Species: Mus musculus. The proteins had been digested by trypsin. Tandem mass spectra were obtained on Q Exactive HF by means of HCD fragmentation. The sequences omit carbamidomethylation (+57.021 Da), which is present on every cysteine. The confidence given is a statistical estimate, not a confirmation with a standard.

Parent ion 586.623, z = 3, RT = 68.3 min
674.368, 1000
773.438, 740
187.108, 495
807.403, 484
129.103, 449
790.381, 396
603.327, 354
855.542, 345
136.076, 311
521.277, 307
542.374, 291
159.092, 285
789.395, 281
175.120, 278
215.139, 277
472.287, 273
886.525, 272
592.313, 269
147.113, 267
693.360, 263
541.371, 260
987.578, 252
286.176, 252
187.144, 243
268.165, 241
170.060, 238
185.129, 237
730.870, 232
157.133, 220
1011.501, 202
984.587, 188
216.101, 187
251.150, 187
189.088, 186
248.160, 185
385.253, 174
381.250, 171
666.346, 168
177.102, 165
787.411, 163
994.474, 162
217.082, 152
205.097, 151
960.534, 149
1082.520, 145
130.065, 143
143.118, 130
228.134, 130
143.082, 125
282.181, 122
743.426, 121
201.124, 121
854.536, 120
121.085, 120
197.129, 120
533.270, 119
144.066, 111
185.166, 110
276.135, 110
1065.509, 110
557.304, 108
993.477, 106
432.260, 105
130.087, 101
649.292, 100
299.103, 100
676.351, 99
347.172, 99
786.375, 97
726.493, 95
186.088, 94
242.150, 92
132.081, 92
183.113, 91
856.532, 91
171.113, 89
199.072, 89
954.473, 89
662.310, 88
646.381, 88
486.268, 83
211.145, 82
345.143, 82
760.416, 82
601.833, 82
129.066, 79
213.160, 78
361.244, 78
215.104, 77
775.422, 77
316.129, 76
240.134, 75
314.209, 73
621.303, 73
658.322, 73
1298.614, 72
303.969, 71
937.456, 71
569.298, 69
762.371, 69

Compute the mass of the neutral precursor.
The value is 1756.847 Da, the product of (m/z − 1.00728) and 3.

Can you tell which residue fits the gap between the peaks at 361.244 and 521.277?
The peaks are 160.033 apart, matching cysteine (C) with carbamidomethylation with residue mass 160.031.

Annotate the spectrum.
147.11 y1, 248.16 y2, 361.24 y3, 521.28 y4, 592.31 y5, 693.36 y6, 807.40 y7, 954.47 y8, 1011.50 y9, 1082.52 y10, 1298.61 y12, 143.08 b2, 347.17 b4, 1065.51 b11, 129.10 y1-H2O, 130.09 y1-NH3, 789.40 y7-H2O, 790.38 y7-NH3, 937.46 y8-NH3, 993.48 y9-H2O, 994.47 y9-NH3, 658.32 b7-H2O, 786.38 b9-H2O, 276.14 AFG internal, 345.14 SEAG internal

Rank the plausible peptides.
AAFGLSEAGFNTACLTK
Match probability: 99%

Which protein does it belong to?
Succinate dehydrogenase [ubiquinone] flavoprotein subunit, mitochondrial (Sdha, Q8K2B3), residues 76 to 92.

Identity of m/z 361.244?
What appears at m/z 361.244 is y3, namely the last 3 residues (LTK), charge 1+.

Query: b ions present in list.
b2, b4 and b11.